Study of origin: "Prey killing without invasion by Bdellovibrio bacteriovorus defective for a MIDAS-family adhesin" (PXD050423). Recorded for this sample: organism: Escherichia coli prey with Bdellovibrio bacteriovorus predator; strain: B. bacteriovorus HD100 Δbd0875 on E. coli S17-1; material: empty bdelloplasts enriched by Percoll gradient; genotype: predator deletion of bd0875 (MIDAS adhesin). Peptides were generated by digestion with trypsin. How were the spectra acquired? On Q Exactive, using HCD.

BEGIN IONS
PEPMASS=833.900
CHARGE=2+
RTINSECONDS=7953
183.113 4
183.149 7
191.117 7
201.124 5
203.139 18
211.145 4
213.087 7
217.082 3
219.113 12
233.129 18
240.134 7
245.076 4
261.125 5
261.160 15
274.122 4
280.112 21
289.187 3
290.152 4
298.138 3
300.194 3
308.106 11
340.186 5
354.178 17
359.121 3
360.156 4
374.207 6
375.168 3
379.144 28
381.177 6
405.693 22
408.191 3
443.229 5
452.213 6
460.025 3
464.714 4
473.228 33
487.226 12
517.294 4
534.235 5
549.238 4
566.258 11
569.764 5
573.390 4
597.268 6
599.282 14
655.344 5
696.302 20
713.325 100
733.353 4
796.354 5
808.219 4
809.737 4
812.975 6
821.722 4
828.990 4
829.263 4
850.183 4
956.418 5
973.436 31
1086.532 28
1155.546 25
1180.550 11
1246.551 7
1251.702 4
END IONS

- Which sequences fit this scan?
  FPDPAANPYLC(+57.02)FAAL (near certain, 98%)

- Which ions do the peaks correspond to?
  713.325 -> b7; 973.436 -> b9; 379.144 -> internal C(+57.02)FA; 1086.532 -> b10; 696.302 -> b7-NH3; 203.139 -> y2; 354.178 -> internal PAAN; 599.282 -> b6; 566.258 -> internal PDPAAN; 1246.551 -> b11; 240.134 -> internal PAA; 381.177 -> internal PDPA; 374.207 -> internal PYL; 452.213 -> internal PDPAA; 956.418 -> b9-NH3; 534.235 -> internal PYLC(+57.02); 290.152 -> internal FAA; 360.156 -> b3; 375.168 -> internal NPY

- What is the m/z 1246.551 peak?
  The signal at m/z 1246.551 corresponds to b11, namely the first 11 residues (FPDPAANPYLC), charge 1+.